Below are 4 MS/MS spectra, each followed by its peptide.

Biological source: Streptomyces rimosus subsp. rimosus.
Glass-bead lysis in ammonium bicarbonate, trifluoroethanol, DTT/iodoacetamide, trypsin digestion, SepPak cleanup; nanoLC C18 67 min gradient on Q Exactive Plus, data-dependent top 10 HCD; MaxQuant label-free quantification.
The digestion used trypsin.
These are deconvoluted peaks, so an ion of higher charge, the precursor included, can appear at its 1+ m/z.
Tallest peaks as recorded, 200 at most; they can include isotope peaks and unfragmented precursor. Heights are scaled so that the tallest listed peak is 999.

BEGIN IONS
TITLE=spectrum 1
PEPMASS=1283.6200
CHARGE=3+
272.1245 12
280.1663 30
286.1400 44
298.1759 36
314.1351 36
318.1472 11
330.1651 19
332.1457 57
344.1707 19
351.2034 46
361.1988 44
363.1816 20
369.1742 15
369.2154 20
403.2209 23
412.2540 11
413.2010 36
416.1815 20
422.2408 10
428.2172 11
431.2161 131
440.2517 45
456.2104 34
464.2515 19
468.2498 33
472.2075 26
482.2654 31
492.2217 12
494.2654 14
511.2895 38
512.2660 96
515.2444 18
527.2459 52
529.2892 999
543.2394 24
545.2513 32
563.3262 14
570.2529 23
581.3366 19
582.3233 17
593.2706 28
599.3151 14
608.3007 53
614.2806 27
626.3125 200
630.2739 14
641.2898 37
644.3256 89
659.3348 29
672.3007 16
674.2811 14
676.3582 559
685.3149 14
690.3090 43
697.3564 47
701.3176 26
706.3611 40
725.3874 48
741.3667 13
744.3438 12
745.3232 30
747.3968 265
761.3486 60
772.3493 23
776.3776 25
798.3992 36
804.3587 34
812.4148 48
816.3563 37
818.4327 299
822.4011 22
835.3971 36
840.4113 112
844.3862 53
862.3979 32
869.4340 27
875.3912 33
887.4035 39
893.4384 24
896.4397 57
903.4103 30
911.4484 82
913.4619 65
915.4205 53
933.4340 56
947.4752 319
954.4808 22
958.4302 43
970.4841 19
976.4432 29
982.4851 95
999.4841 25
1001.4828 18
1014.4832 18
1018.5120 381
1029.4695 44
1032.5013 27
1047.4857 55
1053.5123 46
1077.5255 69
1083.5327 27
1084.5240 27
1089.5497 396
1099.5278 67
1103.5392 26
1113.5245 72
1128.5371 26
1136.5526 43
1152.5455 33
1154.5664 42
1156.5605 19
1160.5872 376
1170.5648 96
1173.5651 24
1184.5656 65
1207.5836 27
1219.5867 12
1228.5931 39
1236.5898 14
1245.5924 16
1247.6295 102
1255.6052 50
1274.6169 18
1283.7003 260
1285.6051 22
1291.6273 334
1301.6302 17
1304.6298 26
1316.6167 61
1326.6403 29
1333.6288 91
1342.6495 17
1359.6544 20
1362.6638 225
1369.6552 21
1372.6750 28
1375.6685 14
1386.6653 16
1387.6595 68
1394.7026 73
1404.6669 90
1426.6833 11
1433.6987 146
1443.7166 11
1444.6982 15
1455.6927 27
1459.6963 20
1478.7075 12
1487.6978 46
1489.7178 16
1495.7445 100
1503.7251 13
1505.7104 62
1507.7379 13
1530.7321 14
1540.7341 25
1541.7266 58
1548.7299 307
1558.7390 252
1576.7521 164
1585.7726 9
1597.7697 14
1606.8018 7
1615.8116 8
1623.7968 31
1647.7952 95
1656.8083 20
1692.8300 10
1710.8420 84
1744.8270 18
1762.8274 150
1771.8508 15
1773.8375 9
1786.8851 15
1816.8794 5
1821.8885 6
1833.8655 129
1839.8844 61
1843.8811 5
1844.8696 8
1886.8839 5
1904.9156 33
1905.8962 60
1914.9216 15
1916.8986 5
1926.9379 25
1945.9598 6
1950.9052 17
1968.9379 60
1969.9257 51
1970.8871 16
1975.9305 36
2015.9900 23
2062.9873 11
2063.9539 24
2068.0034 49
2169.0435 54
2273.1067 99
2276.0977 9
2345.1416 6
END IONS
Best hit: TTEVVNPATGEAYATAPLSAAADVDAAMAAAEAAFPAWR
Confidence: 0.98
Calculated monoisotopic mass: 3847.8363 Da | Organism: Streptomyces rimosus | Precursor neutral mass: 3847.838 Da
Fragment matches:
y4: 529.29
y5: 676.36
y10: 1089.55
y9: 1018.51
y11: 1160.59
y12: 1291.63
y8: 947.48
y15: 1548.73
y7: 818.43
y6: 747.40
b16-H2O: 1558.74
y13: 1362.66
b6-H2O: 626.31
b16: 1576.75
y17: 1762.83
y14: 1433.70
b4: 431.22
y18: 1833.87
y23: 2273.11
b12: 1170.56
y16: 1647.80
b13: 1333.63
b14: 1404.67
b6: 644.33
b11: 1099.53
b9: 913.46
b15: 1505.71
y19+i: 1905.90
b3: 332.15
b9-NH3: 896.44
internal PATGEA: 527.25
b8: 812.41
b15-H2O: 1487.70
internal PLSAA: 440.25
y2: 361.20
internal ADV: 286.14
internal PLSAAA: 511.29
b4-H2O: 413.20
y20: 1975.93
b3-H2O: 314.14
internal PLS: 298.18
internal PATGE: 456.21
b12-H2O: 1152.55
y19: 1904.92
internal PLS-H2O: 280.17
y5-NH3: 659.33
y23-NH3²⁺: 1128.54
b20-H2O: 1926.94
b21: 2015.99
a4: 403.22
internal APLS: 369.22
y30-H2O²⁺: 1459.70
y2-NH3: 344.17
y5-NH3²⁺: 330.17
b10: 970.48
y9-NH3: 1001.48
y17-H2O: 1744.83
b14-H2O: 1386.67
b18: 1786.89
y28²⁺: 1375.67
y15-H2O: 1530.73
internal AAE: 272.12
y19-H2O: 1886.88

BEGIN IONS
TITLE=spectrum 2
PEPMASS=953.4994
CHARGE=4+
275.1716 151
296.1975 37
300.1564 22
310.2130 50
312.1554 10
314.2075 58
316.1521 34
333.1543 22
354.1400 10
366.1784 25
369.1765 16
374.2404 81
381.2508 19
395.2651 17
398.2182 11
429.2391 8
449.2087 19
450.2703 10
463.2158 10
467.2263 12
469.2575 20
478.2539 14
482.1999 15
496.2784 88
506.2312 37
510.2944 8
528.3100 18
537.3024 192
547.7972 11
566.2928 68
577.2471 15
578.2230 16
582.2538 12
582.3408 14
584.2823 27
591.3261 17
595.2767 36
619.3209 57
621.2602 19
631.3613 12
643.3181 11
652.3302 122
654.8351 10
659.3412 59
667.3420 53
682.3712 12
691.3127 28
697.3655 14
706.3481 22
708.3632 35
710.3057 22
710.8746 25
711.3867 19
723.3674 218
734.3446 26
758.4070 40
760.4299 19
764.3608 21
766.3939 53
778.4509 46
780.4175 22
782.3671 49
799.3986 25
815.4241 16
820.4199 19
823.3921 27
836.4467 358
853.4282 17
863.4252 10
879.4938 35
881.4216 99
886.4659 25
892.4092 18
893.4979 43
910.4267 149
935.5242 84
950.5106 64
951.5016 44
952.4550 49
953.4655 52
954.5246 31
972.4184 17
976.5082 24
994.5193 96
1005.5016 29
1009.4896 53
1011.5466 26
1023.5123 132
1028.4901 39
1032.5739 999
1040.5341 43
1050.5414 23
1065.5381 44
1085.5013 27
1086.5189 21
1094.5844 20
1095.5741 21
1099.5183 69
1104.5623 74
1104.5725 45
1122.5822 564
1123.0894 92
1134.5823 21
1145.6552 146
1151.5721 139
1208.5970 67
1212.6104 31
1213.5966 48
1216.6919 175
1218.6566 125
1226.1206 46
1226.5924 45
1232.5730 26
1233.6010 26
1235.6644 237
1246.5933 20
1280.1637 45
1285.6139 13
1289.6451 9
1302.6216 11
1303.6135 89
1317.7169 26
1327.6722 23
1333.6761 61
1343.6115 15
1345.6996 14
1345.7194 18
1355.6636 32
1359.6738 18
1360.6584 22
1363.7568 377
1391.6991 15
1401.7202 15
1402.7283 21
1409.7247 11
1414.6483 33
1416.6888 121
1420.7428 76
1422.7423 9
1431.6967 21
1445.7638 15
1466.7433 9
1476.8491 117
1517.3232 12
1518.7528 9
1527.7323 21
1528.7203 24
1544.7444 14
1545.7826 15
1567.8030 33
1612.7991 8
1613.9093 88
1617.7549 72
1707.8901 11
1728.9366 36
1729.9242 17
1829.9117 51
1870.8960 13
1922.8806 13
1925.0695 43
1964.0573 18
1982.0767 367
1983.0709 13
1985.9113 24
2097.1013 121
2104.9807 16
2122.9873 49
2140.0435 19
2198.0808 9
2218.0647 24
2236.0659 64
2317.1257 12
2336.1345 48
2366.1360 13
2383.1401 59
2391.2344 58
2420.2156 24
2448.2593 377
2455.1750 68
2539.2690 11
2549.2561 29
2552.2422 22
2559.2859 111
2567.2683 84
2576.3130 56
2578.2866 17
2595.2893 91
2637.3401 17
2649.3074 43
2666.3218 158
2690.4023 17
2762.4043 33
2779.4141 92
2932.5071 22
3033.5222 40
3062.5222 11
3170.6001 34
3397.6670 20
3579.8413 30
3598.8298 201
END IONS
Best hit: IVTVDLHTDQIQGFFDGPVDHLFALPVLADYVGAK
Confidence: 0.99
Calculated monoisotopic mass: 3809.9669 Da | Organism: Streptomyces rimosus | Precursor neutral mass: 3809.968 Da
Fragment matches:
y10: 1032.57
b10: 1122.58
y19: 1982.08
y8: 836.45
b11: 1235.66
y7: 723.37
y33: 3598.83
y5: 537.30
y12: 1216.69
b24: 2666.32
y3: 275.17
y11: 1145.66
y6: 652.33
y20: 2097.10
y14: 1476.85
y24-NH3: 2559.29
b9: 994.52
b25: 2779.41
b23: 2595.29
internal PVLAD: 496.28
y15: 1613.91
y9: 935.52
a23: 2567.27
y4: 374.24
b13: 1420.74
b24²⁺: 1333.68
internal PVLADY: 659.34
b3: 314.21
y22: 2391.23
y24: 2576.31
b16: 1829.91
internal LPV: 310.21
b7: 778.45
y24-NH3²⁺: 1280.16
b10-H2O: 1104.57
y20-NH3²⁺: 1040.53
b24-NH3: 2649.31
y18: 1925.07
y28: 3033.52
b3-H2O: 296.20
y16: 1728.94
b8: 879.49
internal TVD: 316.15
y29: 3170.60
b14: 1567.80
b25-NH3: 2762.40
b13²⁺: 710.87
internal DLH: 366.18
b9-H2O: 976.51
y7-NH3: 706.35
y27: 2932.51
internal QGF: 333.15
internal LAD: 300.16
b13-H2O: 1402.73
a10+i: 1095.57
a10: 1094.58
internal HLFA: 469.26
internal ALPV: 381.25
b13²⁺+i: 711.39
internal PVDH: 449.21
b7-H2O: 760.43
b12-H2O: 1345.72
y19-H2O: 1964.06
b5: 528.31
b4-H2O: 395.27
y16+i: 1729.92
b23-NH3: 2578.29
internal DGPV: 369.18
internal HTDQ: 482.20
y19+i: 1983.07
b12²⁺: 682.37
b21-H2O: 2317.13
internal DLHT: 467.23
internal HLF: 398.22
internal PVD: 312.16
internal LADY: 463.22
internal HTD: 354.14
b23-NH3²⁺: 1289.65
y27²⁺: 1466.74
b20: 2198.08
b5-H2O: 510.29
internal TVDL: 429.24

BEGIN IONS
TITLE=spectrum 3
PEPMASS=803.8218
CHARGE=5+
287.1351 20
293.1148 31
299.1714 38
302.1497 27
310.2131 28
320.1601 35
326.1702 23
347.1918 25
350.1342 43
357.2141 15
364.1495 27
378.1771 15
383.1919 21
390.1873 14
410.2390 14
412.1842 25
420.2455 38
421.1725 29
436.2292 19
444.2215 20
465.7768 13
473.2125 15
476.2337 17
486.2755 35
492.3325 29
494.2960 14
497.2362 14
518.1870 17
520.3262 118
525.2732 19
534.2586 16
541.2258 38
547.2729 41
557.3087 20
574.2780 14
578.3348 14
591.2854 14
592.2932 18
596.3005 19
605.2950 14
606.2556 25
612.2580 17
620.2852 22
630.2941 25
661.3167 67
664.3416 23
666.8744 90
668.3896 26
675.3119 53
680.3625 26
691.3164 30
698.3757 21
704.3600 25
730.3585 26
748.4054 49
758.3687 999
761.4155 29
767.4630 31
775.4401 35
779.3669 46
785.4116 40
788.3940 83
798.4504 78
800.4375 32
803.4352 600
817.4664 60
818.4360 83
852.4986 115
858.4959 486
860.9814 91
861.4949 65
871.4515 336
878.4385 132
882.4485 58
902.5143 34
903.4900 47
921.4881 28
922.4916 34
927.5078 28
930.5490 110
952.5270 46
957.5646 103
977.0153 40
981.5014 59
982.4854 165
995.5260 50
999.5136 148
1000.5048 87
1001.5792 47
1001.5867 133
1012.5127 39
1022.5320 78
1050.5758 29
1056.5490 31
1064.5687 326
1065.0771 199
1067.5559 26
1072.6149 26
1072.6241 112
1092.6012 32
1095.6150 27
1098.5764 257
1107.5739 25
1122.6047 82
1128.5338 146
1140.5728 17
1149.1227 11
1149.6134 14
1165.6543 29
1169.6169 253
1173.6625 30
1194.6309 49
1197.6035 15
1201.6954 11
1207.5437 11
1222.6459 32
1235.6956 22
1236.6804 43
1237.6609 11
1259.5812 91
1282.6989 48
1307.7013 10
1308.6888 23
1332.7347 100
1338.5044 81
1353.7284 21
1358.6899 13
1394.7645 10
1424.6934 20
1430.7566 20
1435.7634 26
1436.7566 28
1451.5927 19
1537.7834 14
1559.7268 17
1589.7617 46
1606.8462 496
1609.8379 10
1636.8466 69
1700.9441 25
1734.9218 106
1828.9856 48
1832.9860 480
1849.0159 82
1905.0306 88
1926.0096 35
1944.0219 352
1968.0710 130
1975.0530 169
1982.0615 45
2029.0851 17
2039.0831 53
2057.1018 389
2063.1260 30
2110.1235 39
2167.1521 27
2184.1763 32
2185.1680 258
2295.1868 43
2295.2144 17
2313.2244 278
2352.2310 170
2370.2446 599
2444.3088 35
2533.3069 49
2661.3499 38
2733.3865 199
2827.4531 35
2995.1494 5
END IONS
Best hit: VAVLHPEALAATGEALREDLAGQGYEAIAVQLPNAEEAK
Confidence: 0.99
Calculated monoisotopic mass: 4014.0698 Da | Organism: Streptomyces rimosus | Precursor neutral mass: 4014.073 Da
Fragment matches:
y7: 758.37
b24: 2370.24
b20: 2057.10
b19: 1944.02
y8: 871.45
b21²⁺: 1064.57
b23: 2313.22
b22: 2185.17
y10: 1098.58
y11: 1169.62
b21²⁺+i: 1065.08
b27: 2733.39
b24-H2O: 2352.23
y9-NH3: 982.49
y9: 999.51
b5: 520.33
b11: 1072.62
b9: 930.55
b34²⁺: 1734.92
y9+i: 1000.50
y6: 661.32
b8: 817.47
y9-H2O: 981.50
b20-H2O: 2039.08
b25: 2533.31
y12: 1282.70
b18: 1828.99
b10: 1001.58
internal GYE: 350.13
y5: 547.27
b21-H2O: 2110.12
internal PNAEE: 541.23
internal AVQ: 299.17
b19-H2O: 1926.01
internal YE: 293.11
b12: 1173.66
a5: 492.33
internal GYEA: 421.17
b22-H2O: 2167.15
internal YEA: 364.15
b14²⁺: 680.36
y3: 347.19
internal PNAE: 412.18
y13: 1353.73
b15: 1430.76
y8²⁺: 436.23
y4: 476.23
internal PNAEEA: 612.26
a20: 2029.09
b23-H2O: 2295.21
internal LAAT: 357.21
b12-H2O²⁺: 578.33
b9²⁺: 465.78
b27-NH3²⁺: 1358.69

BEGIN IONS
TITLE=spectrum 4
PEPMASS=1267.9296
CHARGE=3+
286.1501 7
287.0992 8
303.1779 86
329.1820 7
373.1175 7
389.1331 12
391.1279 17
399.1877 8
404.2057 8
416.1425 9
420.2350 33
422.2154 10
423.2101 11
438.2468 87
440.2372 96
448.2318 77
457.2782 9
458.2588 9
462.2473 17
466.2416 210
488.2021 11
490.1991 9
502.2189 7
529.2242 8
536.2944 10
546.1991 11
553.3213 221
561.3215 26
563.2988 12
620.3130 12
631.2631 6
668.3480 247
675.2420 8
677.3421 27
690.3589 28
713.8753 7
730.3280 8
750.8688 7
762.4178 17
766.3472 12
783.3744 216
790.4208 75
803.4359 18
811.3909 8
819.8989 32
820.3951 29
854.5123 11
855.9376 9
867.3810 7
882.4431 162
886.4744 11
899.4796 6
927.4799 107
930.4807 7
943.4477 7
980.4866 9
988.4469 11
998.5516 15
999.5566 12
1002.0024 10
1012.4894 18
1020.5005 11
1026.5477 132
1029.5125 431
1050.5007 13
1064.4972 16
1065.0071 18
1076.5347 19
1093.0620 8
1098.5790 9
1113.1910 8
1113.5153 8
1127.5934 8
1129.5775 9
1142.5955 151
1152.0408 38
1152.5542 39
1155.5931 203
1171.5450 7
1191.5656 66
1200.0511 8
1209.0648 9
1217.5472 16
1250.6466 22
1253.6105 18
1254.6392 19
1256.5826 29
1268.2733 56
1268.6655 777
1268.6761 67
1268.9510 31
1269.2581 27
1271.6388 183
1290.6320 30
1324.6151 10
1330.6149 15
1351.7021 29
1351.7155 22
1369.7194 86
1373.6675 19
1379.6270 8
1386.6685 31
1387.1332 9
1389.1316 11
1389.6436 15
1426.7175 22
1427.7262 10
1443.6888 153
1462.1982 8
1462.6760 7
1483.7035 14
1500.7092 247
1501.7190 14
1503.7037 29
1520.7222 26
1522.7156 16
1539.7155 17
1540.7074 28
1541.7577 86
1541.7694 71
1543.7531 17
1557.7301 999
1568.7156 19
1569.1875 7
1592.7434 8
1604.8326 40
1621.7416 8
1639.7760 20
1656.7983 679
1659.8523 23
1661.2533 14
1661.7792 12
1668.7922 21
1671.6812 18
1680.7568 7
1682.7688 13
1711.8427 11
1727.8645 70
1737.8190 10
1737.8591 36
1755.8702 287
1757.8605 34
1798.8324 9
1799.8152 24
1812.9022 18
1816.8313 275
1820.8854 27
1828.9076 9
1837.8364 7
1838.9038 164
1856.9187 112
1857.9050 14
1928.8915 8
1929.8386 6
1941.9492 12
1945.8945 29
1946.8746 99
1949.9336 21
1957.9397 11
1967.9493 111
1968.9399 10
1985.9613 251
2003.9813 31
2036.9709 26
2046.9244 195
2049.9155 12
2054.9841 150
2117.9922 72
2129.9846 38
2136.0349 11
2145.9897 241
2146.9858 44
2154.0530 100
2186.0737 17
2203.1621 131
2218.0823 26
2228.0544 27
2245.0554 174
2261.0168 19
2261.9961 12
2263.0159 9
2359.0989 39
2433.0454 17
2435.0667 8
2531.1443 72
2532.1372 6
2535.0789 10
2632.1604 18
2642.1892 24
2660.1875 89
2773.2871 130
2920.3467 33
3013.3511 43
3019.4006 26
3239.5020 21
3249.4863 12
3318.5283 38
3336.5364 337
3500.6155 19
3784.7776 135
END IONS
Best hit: GLGTHPGGIHVELTGDDVTEC[Carbamidomethyl]VGGGDEIFVDDLHQR
Confidence: 0.99
Calculated monoisotopic mass: 3800.7700 Da | Organism: Streptomyces rimosus | Precursor neutral mass: 3800.767 Da
Fragment matches:
y14: 1557.73
b17: 1656.80
y8: 1029.51
y31: 3336.54
b18: 1755.87
y16: 1816.83
b20: 1985.96
y5: 668.35
y13: 1500.71
b21: 2145.99
y4: 553.32
y6: 783.37
b5: 466.24
b12: 1155.59
y18: 2046.92
y10: 1271.64
b22: 2245.06
b19-H2O: 1838.90
y7: 882.44
y12: 1443.69
y9: 1142.60
b11: 1026.55
b28: 2773.29
b19: 1856.92
b20-H2O: 1967.95
b10: 927.48
y3: 440.24
b27: 2660.19
a5: 438.25
b14: 1369.72
y2: 303.18
b5-H2O: 448.23
b9: 790.42
a21: 2117.99
b26: 2531.14
b16: 1541.77
a18: 1727.86
b21+i: 2146.99
b24: 2359.10
y31-H2O: 3318.53
b18-H2O: 1737.86
b29: 2920.35
b17-H2O²⁺: 819.90
y11: 1386.67
b17-H2O²⁺+i: 820.40
y14-NH3: 1540.71
b8: 677.34
internal PGGIHV: 561.32
b30: 3019.40
y16-NH3: 1799.82
b27-H2O: 2642.19
b14-H2O: 1351.72
y30: 3239.50
y15-NH3: 1639.78
y20: 2261.02
b21-H2O²⁺+i: 1065.01
y8-NH3: 1012.49
internal TEC[Carbamidomethyl]: 391.13
internal PGGIH: 462.25
y14-H2O: 1539.72
y22: 2433.05
a9: 762.42
b21-H2O²⁺: 1064.50
a11: 998.55
b19+i: 1857.91
y13+i: 1501.72
b32: 3249.49
y6-NH3: 766.35
b7: 620.31
y20+i: 2262.00
a11+i: 999.56
b6: 563.30
internal TGDD: 389.13
a20: 1957.94
y3-NH3: 423.21
y4-NH3: 536.29
b20-H2O+i: 1968.94
y16-H2O: 1798.83
a19: 1828.91
b28²⁺: 1387.13
y20+2i: 2263.02
internal VTEC[Carbamidomethyl]: 490.20
a12: 1127.59
y25-H2O²⁺: 1379.63
internal GGGD: 287.10
internal TEC[Carbamidomethyl]-H2O: 373.12
b4: 329.18
y2-NH3: 286.15
b15²⁺: 713.88
b26+i: 2532.14
a10: 899.48